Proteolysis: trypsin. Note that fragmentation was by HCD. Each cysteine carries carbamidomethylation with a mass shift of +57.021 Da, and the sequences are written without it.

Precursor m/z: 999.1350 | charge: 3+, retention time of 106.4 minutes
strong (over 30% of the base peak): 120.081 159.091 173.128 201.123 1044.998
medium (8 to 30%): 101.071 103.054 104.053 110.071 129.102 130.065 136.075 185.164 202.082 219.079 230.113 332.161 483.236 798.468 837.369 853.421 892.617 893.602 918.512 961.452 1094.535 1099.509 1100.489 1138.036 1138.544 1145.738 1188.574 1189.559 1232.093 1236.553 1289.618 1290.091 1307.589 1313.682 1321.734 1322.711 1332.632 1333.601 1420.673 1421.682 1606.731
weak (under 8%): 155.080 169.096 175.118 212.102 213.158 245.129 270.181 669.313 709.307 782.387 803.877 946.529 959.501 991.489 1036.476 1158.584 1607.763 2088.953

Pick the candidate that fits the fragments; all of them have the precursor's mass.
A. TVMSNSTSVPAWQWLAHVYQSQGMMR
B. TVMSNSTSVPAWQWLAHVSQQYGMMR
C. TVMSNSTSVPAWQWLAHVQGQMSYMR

The answer is A, TVMSNSTSVPAWQWLAHVYQSQGMMR.

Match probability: 99%
Matched peaks:
101.071 Q immonium
104.053 M immonium
110.071 H immonium
136.075 Y immonium
159.091 W immonium
169.096 internal PA
173.128 a2
175.118 y1
201.123 b2
202.082 internal SN
219.079 internal MS
332.161 b3
483.236 internal PAWQ
669.313 internal PAWQW
709.307 y6
803.877 y13++
837.369 y7
1036.476 y17-NH3++
1044.998 y17++
1094.535 y18++
1099.509 y9
1138.036 y19++
1138.544 y19++ M+1
1188.574 y20++
1232.093 y21++
1236.553 y10
1307.589 y11
1332.632 y23++
1420.673 y12
1421.682 y12 M+1
1606.731 y13
2088.953 y17